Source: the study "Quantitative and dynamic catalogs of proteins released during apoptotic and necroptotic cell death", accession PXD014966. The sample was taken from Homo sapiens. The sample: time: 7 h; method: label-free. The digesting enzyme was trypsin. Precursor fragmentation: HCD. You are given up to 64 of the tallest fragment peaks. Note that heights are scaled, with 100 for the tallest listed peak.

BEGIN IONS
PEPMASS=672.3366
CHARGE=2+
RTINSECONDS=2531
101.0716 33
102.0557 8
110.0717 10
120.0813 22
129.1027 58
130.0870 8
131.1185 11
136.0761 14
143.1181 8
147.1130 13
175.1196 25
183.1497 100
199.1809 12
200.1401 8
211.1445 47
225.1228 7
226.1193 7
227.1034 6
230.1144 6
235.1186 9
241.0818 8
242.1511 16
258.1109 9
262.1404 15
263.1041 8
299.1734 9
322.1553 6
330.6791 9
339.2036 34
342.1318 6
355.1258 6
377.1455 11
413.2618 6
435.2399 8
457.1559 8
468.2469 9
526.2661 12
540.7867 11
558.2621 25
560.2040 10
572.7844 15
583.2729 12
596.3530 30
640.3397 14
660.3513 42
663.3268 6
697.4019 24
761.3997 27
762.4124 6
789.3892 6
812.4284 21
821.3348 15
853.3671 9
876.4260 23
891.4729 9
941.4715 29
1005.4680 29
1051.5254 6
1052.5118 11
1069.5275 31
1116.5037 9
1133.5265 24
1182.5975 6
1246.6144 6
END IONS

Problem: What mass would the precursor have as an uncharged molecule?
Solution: The expression (m/z − 1.00728) × 2 evaluates to 1342.659 Da.

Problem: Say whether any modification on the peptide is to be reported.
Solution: Yes; oxidation on M10.

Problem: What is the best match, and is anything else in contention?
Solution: PLQEDTPQLM[Oxidation]R [99%]

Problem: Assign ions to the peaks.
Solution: 101.0716 [imm(Q)]; 102.0557 [imm(E)]; 175.1196 [y1]; 183.1497 [a2]; 211.1445 [b2]; 226.1193 [internal PQ]; 230.1144 [internal QE-28]; 242.1511 [internal LQ]; 258.1109 [internal QE]; 322.1553 [y2]; 330.6791 [y5^2]; 339.2036 [b3]; 435.2399 [y3]; 468.2469 [b4]; 558.2621 [y9-18^2]; 583.2729 [b5]; 596.3530 [y5-64]; 640.3397 [precursor-64^2]; 660.3513 [y5]; 663.3268 [precursor-18^2]; 697.4019 [y6-64]; 761.3997 [y6]; 812.4284 [y7-64]; 876.4260 [y7]; 941.4715 [y8-64]; 1005.4680 [y8]; 1069.5275 [y9-64]; 1116.5037 [y9-17]; 1133.5265 [y9]; 1246.6144 [y10]